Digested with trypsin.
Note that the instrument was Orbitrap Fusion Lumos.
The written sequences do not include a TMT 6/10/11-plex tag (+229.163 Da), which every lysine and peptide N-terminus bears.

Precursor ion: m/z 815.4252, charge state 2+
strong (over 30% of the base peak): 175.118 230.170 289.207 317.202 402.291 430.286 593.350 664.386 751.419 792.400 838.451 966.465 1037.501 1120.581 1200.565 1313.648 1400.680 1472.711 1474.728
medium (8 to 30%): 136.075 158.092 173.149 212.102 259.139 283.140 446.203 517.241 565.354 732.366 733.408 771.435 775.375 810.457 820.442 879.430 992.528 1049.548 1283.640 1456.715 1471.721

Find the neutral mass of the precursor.
Evaluating 2 × (m/z − 1.00728) gives 1628.836 Da.

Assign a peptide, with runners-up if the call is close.
SLYASSPGGAYATR [99%]

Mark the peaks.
{"y1": 175.12, "y8": 792.40, "y9": 879.43, "y10": 966.47, "y11": 1037.50, "y12": 1200.57, "y13": 1313.65, "b1": 317.20, "b2": 430.29, "b3": 593.35, "b4": 664.39, "b5": 751.42, "b6": 838.45, "b8": 992.53, "b9": 1049.55, "b10": 1120.58, "b11": 1283.64, "y1-NH3": 158.09, "y2-NH3": 259.14, "y8-NH3": 775.38, "b5-H2O": 733.41, "b6-H2O": 820.44, "a1": 289.21, "a2": 402.29, "a3": 565.35, "a6": 810.46, "internal PGG": 212.10, "internal PGGA": 283.14, "internal PGGAY": 446.20, "internal PGGAYA": 517.24, "immonium Y": 136.08, "tag ion": 230.17}

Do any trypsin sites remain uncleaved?
It has none.